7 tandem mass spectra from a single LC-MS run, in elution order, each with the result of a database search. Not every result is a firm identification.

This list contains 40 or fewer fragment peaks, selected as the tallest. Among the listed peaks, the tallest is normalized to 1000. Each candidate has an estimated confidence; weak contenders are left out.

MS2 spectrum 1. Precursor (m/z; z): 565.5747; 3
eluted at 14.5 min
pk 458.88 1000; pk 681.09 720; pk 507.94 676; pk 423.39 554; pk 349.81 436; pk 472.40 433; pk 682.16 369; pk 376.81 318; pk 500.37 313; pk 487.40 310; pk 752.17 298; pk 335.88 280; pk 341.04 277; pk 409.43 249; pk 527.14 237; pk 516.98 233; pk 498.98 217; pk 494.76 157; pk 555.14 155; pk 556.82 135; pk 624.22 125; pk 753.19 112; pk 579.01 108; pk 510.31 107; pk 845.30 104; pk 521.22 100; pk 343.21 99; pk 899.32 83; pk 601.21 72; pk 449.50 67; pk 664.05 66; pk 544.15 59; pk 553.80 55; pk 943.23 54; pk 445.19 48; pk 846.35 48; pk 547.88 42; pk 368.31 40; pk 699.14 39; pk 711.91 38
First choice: [TMT6plex]-TGSGS[Phospho]PFAGNS[Phospho]PAR, weak, 45%; else [TMT6plex]-T[Phospho]GSGSPFAGNS[Phospho]PAR, very weak, 35%; else [TMT6plex]-TGS[Phospho]GSPFAGNS[Phospho]PAR, very weak, 20%
These differ only in where the modification sits.
Species: Homo sapiens
Measured neutral mass: 1693.702 Da
Assignments for the leading candidate:
pk 458.88 1000 "b8-98^2"; pk 681.09 720 "y6"; pk 507.94 676 "b8^2"; pk 423.39 554 "b7-98^2"; pk 349.81 436 "unknown"; pk 472.40 433 "b7^2"; pk 682.16 369 "y6+i"; pk 376.81 318 "y7^2"; pk 500.37 313 "unknown"; pk 487.40 310 "b9-98^2"; pk 752.17 298 "y7"; pk 335.88 280 "unknown"; pk 341.04 277 "unknown"; pk 409.43 249 "unknown"; pk 527.14 237 "b9-18^2"; pk 516.98 233 "unknown"; pk 498.98 217 "y9^2 or b8-18^2"; pk 494.76 157 "unknown"; pk 555.14 155 "unknown"; pk 556.82 135 "unknown"; pk 624.22 125 "y5"; pk 753.19 112 "y7+i"; pk 579.01 108 "unknown"; pk 510.31 107 "y4"; pk 845.30 104 "b7-98"; pk 521.22 100 "unknown"; pk 343.21 99 "y3"; pk 899.32 83 "y8"; pk 601.21 72 "b5-98"; pk 449.50 67 "unknown"; pk 664.05 66 "y6-17"; pk 544.15 59 "b10-98^2"; pk 553.80 55 "unknown"; pk 943.23 54 "b7"; pk 445.19 48 "unknown"; pk 846.35 48 "b7-98+i"; pk 547.88 42 "unknown"; pk 368.31 40 "unknown"; pk 699.14 39 "b5"; pk 711.91 38 "b13-98^2"

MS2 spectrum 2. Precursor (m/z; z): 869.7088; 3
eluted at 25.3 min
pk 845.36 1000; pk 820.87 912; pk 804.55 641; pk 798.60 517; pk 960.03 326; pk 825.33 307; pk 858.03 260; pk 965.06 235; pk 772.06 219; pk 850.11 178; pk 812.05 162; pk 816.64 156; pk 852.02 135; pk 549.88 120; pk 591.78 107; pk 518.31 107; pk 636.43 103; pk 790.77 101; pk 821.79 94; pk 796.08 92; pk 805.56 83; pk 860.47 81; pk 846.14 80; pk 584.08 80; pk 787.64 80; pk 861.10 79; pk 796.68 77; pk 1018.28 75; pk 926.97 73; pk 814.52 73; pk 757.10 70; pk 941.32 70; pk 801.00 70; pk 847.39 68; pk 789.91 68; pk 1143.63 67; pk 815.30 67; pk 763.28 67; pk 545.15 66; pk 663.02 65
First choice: [TMT6plex]-EVSPDPSTTGAAS[Phospho]PASSS[Phospho]AGGSAAR, very weak, 15%; else [TMT6plex]-EVSPDPSTTGAAS[Phospho]PAS[Phospho]SSAGGSAAR, very weak, 15%; else [TMT6plex]-EVSPDPSTTGAAS[Phospho]PASS[Phospho]SAGGSAAR, very weak, 10%; else [TMT6plex]-EVSPDPSTTGAAS[Phospho]PASSSAGGS[Phospho]AAR, very weak, 5%
These differ only in where the modification sits.
Measured neutral mass: 2606.105 Da
Assignments for the leading candidate:
pk 845.36 1000 "unknown"; pk 820.87 912 "unknown"; pk 804.55 641 "unknown"; pk 798.60 517 "unknown"; pk 960.03 326 "unknown"; pk 825.33 307 "unknown"; pk 858.03 260 "unknown"; pk 965.06 235 "unknown"; pk 772.06 219 "unknown"; pk 850.11 178 "unknown"; pk 812.05 162 "unknown"; pk 816.64 156 "unknown"; pk 852.02 135 "unknown"; pk 549.88 120 "y12^2"; pk 591.78 107 "unknown"; pk 518.31 107 "y6"; pk 636.43 103 "b11^2"; pk 790.77 101 "b15-98^2"; pk 821.79 94 "unknown"; pk 796.08 92 "unknown"; pk 805.56 83 "unknown"; pk 860.47 81 "unknown"; pk 846.14 80 "unknown"; pk 584.08 80 "unknown"; pk 787.64 80 "unknown"; pk 861.10 79 "unknown"; pk 796.68 77 "unknown"; pk 1018.28 75 "unknown"; pk 926.97 73 "unknown"; pk 814.52 73 "unknown"; pk 757.10 70 "unknown"; pk 941.32 70 "b7"; pk 801.00 70 "unknown"; pk 847.39 68 "unknown"; pk 789.91 68 "unknown"; pk 1143.63 67 "b9"; pk 815.30 67 "unknown"; pk 763.28 67 "unknown"; pk 545.15 66 "b3"; pk 663.02 65 "b12-18^2"

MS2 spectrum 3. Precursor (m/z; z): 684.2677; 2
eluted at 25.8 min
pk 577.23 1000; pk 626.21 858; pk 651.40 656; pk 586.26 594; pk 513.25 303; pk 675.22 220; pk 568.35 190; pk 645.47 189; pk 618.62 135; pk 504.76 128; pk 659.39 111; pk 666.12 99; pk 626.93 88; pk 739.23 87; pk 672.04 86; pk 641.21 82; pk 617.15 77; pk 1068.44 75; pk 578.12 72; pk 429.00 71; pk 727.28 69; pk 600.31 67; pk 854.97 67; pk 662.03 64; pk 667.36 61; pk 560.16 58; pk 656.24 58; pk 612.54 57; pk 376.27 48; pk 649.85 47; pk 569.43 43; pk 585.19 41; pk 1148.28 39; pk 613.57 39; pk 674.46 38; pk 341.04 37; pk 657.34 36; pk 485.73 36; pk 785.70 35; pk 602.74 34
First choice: [TMT6plex]-GIISS[Phospho]DGES[Phospho]N, moderate, 80%; else [TMT6plex]-GIIS[Phospho]SDGES[Phospho]N, very weak, 10%
These differ only in where the modification sits.
Species: Homo sapiens
Measured neutral mass: 1366.521 Da
Assignments for the leading candidate:
pk 577.23 1000 "unknown"; pk 626.21 858 "unknown"; pk 651.40 656 "unknown"; pk 586.26 594 "unknown"; pk 513.25 303 "b3"; pk 675.22 220 "p-18^2"; pk 568.35 190 "unknown"; pk 645.47 189 "unknown"; pk 618.62 135 "unknown"; pk 504.76 128 "unknown"; pk 659.39 111 "unknown"; pk 666.12 99 "unknown"; pk 626.93 88 "unknown"; pk 739.23 87 "a5"; pk 672.04 86 "unknown"; pk 641.21 82 "unknown"; pk 617.15 77 "unknown"; pk 1068.44 75 "b8"; pk 578.12 72 "unknown"; pk 429.00 71 "y3"; pk 727.28 69 "unknown"; pk 600.31 67 "b4"; pk 854.97 67 "y7"; pk 662.03 64 "unknown"; pk 667.36 61 "unknown"; pk 560.16 58 "unknown"; pk 656.24 58 "unknown"; pk 612.54 57 "unknown"; pk 376.27 48 "unknown"; pk 649.85 47 "unknown"; pk 569.43 43 "unknown"; pk 585.19 41 "unknown"; pk 1148.28 39 "unknown"; pk 613.57 39 "unknown"; pk 674.46 38 "unknown"; pk 341.04 37 "unknown"; pk 657.34 36 "unknown"; pk 485.73 36 "unknown"; pk 785.70 35 "unknown"; pk 602.74 34 "unknown"

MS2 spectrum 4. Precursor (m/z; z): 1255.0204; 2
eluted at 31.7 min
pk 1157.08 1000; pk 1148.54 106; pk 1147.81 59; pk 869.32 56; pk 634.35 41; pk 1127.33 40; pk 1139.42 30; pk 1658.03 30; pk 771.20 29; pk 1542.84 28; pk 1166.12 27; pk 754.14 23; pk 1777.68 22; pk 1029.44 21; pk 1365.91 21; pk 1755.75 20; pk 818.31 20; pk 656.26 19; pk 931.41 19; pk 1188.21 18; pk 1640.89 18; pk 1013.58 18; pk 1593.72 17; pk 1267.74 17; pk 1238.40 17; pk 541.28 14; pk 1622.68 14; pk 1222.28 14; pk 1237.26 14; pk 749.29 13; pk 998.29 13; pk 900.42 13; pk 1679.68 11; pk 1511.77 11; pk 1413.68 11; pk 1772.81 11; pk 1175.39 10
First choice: [TMT6plex]-QNS[Phospho]DDEEQPQLS[Phospho]DEEK[TMT6plex], very strong, 99%
Matched intensity: 20%
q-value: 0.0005
Species: Homo sapiens
Measured neutral mass: 2508.026 Da
Assignments:
pk 1157.08 1000 "unknown"; pk 1148.54 106 "unknown"; pk 1147.81 59 "unknown"; pk 869.32 56 "b5"; pk 634.35 41 "y3"; pk 1127.33 40 "b7"; pk 1139.42 30 "y7-18"; pk 1658.03 30 "unknown"; pk 771.20 29 "b5-98"; pk 1542.84 28 "y11-98"; pk 1166.12 27 "unknown"; pk 754.14 23 "b4"; pk 1777.68 22 "b13-98"; pk 1029.44 21 "unknown"; pk 1365.91 21 "unknown"; pk 1755.75 20 "unknown"; pk 818.31 20 "y5-98"; pk 656.26 19 "b4-98"; pk 931.41 19 "y6-98"; pk 1188.21 18 "unknown"; pk 1640.89 18 "unknown"; pk 1013.58 18 "unknown"; pk 1593.72 17 "unknown"; pk 1267.74 17 "unknown"; pk 1238.40 17 "unknown"; pk 541.28 14 "b3-98"; pk 1622.68 14 "unknown"; pk 1222.28 14 "unknown"; pk 1237.26 14 "unknown"; pk 749.29 13 "unknown"; pk 998.29 13 "unknown"; pk 900.42 13 "b6-98"; pk 1679.68 11 "unknown"; pk 1511.77 11 "unknown"; pk 1413.68 11 "y10-98"; pk 1772.81 11 "y13-98"; pk 1175.39 10 "unknown"

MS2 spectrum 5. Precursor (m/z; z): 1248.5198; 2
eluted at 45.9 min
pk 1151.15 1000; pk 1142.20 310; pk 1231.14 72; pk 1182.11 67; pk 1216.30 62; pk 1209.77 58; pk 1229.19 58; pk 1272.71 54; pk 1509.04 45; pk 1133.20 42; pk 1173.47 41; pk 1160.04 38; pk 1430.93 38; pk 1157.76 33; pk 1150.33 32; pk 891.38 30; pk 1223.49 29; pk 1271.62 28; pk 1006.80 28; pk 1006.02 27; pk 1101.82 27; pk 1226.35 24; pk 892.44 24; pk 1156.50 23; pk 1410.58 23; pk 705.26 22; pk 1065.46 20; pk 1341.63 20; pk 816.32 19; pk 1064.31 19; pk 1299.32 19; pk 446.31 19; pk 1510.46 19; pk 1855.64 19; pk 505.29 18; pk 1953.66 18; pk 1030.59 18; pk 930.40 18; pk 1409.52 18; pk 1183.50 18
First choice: [TMT6plex]-SEPSGEINIDS[Phospho]S[Phospho]GETVGSGER, strong, 85%
Matched intensity: 7%
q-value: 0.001
Species: Homo sapiens
Measured neutral mass: 2495.025 Da
Assignments:
pk 1151.15 1000 "unknown"; pk 1142.20 310 "unknown"; pk 1231.14 72 "unknown"; pk 1182.11 67 "unknown"; pk 1216.30 62 "unknown"; pk 1209.77 58 "unknown"; pk 1229.19 58 "unknown"; pk 1272.71 54 "unknown"; pk 1509.04 45 "unknown"; pk 1133.20 42 "unknown"; pk 1173.47 41 "unknown"; pk 1160.04 38 "unknown"; pk 1430.93 38 "unknown"; pk 1157.76 33 "unknown"; pk 1150.33 32 "unknown"; pk 891.38 30 "y9"; pk 1223.49 29 "unknown"; pk 1271.62 28 "b10"; pk 1006.80 28 "unknown"; pk 1006.02 27 "unknown"; pk 1101.82 27 "unknown"; pk 1226.35 24 "unknown"; pk 892.44 24 "unknown"; pk 1156.50 23 "b9"; pk 1410.58 23 "a11"; pk 705.26 22 "y7"; pk 1065.46 20 "unknown"; pk 1341.63 20 "unknown"; pk 816.32 19 "unknown"; pk 1064.31 19 "unknown"; pk 1299.32 19 "unknown"; pk 446.31 19 "b2"; pk 1510.46 19 "unknown"; pk 1855.64 19 "y18-98"; pk 505.29 18 "y5"; pk 1953.66 18 "unknown"; pk 1030.59 18 "unknown"; pk 930.40 18 "unknown"; pk 1409.52 18 "unknown"; pk 1183.50 18 "unknown"

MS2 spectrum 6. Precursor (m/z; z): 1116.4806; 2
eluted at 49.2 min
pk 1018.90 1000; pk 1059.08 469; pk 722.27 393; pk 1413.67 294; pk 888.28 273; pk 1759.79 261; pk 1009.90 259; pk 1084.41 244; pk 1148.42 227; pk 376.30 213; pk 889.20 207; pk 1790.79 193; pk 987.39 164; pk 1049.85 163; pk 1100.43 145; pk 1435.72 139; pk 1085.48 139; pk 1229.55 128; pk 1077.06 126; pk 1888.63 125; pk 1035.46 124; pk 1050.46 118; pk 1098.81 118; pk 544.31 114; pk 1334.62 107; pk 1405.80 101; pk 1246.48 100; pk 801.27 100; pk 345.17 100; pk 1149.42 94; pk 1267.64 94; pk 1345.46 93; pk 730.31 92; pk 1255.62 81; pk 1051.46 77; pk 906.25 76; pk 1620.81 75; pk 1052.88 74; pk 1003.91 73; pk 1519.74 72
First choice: [TMT6plex]-DHYQDPVPGIT[Phospho]PSSS[Phospho]SR, very weak, 10%; else [TMT6plex]-DHYQDPVPGIT[Phospho]PSSSS[Phospho]R, very weak, 10%; else [TMT6plex]-DHYQDPVPGIT[Phospho]PSS[Phospho]SSR, very weak, 10%; else [TMT6plex]-DHYQDPVPGIT[Phospho]PS[Phospho]SSSR, very weak, 10%
These differ only in where the modification sits.
Measured neutral mass: 2230.947 Da
Assignments for the leading candidate:
pk 1018.90 1000 "unknown"; pk 1059.08 469 "unknown"; pk 722.27 393 "unknown"; pk 1413.67 294 "unknown"; pk 888.28 273 "b5"; pk 1759.79 261 "unknown"; pk 1009.90 259 "unknown"; pk 1084.41 244 "b7"; pk 1148.42 227 "y10"; pk 376.30 213 "unknown"; pk 889.20 207 "unknown"; pk 1790.79 193 "unknown"; pk 987.39 164 "unknown"; pk 1049.85 163 "unknown"; pk 1100.43 145 "unknown"; pk 1435.72 139 "unknown"; pk 1085.48 139 "b7+i"; pk 1229.55 128 "y11-18"; pk 1077.06 126 "unknown"; pk 1888.63 125 "unknown"; pk 1035.46 124 "unknown"; pk 1050.46 118 "y10-98"; pk 1098.81 118 "unknown"; pk 544.31 114 "unknown"; pk 1334.62 107 "b10-17"; pk 1405.80 101 "unknown"; pk 1246.48 100 "y12-98"; pk 801.27 100 "unknown"; pk 345.17 100 "b1"; pk 1149.42 94 "unknown"; pk 1267.64 94 "unknown"; pk 1345.46 93 "unknown"; pk 730.31 92 "y13^2"; pk 1255.62 81 "unknown"; pk 1051.46 77 "unknown"; pk 906.25 76 "unknown"; pk 1620.81 75 "unknown"; pk 1052.88 74 "unknown"; pk 1003.91 73 "unknown"; pk 1519.74 72 "unknown"

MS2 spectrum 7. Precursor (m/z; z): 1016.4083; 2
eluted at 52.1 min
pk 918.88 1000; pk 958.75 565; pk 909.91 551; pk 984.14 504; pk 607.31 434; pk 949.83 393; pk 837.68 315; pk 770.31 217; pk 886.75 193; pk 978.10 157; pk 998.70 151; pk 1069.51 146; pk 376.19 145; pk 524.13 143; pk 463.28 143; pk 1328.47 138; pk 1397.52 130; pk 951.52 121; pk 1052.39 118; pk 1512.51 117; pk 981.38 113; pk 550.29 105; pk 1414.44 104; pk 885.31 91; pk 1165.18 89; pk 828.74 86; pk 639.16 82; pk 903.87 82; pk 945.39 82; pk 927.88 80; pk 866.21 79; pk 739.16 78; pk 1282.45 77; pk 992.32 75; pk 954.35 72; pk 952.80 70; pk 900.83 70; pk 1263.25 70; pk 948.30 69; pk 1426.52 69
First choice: [TMT6plex]-S[Phospho]SGS[Phospho]ETEQVVDFSDR, very weak, 15%; else [TMT6plex]-S[Phospho]S[Phospho]GSETEQVVDFSDR, very weak, 10%; else [TMT6plex]-SS[Phospho]GS[Phospho]ETEQVVDFSDR, very weak, 10%; else [TMT6plex]-S[Phospho]SGSET[Phospho]EQVVDFSDR, very weak, 10%
These differ only in where the modification sits.
Measured neutral mass: 2030.802 Da
Assignments for the leading candidate:
pk 918.88 1000 "unknown"; pk 958.75 565 "unknown"; pk 909.91 551 "unknown"; pk 984.14 504 "unknown"; pk 607.31 434 "unknown"; pk 949.83 393 "unknown"; pk 837.68 315 "y7"; pk 770.31 217 "unknown"; pk 886.75 193 "unknown"; pk 978.10 157 "unknown"; pk 998.70 151 "unknown"; pk 1069.51 146 "unknown"; pk 376.19 145 "unknown"; pk 524.13 143 "unknown"; pk 463.28 143 "unknown"; pk 1328.47 138 "unknown"; pk 1397.52 130 "unknown"; pk 951.52 121 "unknown"; pk 1052.39 118 "unknown"; pk 1512.51 117 "unknown"; pk 981.38 113 "unknown"; pk 550.29 105 "unknown"; pk 1414.44 104 "unknown"; pk 885.31 91 "unknown"; pk 1165.18 89 "unknown"; pk 828.74 86 "unknown"; pk 639.16 82 "unknown"; pk 903.87 82 "unknown"; pk 945.39 82 "unknown"; pk 927.88 80 "unknown"; pk 866.21 79 "unknown"; pk 739.16 78 "unknown"; pk 1282.45 77 "unknown"; pk 992.32 75 "unknown"; pk 954.35 72 "unknown"; pk 952.80 70 "unknown"; pk 900.83 70 "unknown"; pk 1263.25 70 "unknown"; pk 948.30 69 "unknown"; pk 1426.52 69 "unknown"

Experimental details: Sample species: Homo sapiens. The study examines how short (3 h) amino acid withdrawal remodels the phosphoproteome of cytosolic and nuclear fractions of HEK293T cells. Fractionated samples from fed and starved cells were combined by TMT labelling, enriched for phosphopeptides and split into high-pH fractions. Nuclear/cytosolic fractionation; LysC/trypsin digestion, TMT labelling and pooling, Fe-NTA phosphopeptide enrichment, high-pH reversed-phase fractionation (6 fractions); nanoLC on Accucore150 C18, Orbitrap Fusion Lumos, SPS-MS3 TMT. The sample: strain: HEK293T; material: cells; extract: phosphopeptide enrichment (Fe-NTA); fraction: 2. The digesting enzyme was trypsin. Acquired on Orbitrap Fusion Lumos with CID. Fragment tolerance: 0.5 m/z.